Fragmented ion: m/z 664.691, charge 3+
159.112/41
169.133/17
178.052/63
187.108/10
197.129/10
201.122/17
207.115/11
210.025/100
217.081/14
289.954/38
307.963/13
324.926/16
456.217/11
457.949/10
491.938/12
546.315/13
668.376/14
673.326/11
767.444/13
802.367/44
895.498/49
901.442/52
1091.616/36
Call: KAADTWEVPVGAVLVHDGK [90%]
Elemental formula: C90H142N24O27
Monoisotopic mass: 1991.0476 Da
Cleavages seen: 7 of 18
Observed mass: 1991.051 Da
Labelled peaks: y4 (456.217); y6 (668.376); y7 (767.444); y9 (895.498); y11 (1091.616); y11^2 (546.315); b6 (673.326); b7 (802.367); b8 (901.442); y2-NH3 (187.108); internal VP-CO (169.133); internal VP (197.129); internal DT (217.081)

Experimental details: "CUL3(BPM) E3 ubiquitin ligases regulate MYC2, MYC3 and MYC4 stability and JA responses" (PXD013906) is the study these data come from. The sample comes from Arabidopsis thaliana. Protease: trypsin. Tandem mass spectra were obtained on Q Exactive.